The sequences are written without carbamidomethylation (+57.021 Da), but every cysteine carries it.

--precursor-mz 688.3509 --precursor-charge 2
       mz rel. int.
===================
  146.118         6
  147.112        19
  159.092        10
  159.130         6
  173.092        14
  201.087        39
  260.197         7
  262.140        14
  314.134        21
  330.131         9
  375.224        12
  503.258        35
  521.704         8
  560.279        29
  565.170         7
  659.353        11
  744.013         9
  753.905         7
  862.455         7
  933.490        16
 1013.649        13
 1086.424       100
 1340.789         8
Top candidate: AEEIAASETVDLK
Conf.: 0.99
Modified residues: none; Formula: C58H98N14O24; Error: -0.4 ppm; Cleavages seen: 7 of 12; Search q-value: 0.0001; From protein: ATP-dependent RNA helicase A (rha-1, Q22307); Measured neutral mass: 1374.687 Da
Annotated peaks:
* 201.087 = b2
* 147.112 = y1
* 933.490 = y9
* 173.092 = a2
* 375.224 = y3
* 330.131 = b3
* 260.197 = y2
* 862.455 = y8

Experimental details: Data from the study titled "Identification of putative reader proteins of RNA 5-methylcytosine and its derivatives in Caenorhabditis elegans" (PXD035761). The sample is from Caenorhabditis elegans. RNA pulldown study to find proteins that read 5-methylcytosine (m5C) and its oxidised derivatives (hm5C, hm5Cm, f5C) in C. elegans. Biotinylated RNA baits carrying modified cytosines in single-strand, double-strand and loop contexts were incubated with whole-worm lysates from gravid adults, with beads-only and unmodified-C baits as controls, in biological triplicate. Sample conditions: material: whole worm lysate, RNA bait pulldown; time: gravid adult; medium: NGM plates with E. coli HB101. The digestion used trypsin. The data come from Q Exactive. Charge deconvolution was applied to those fragments whose charge was readable.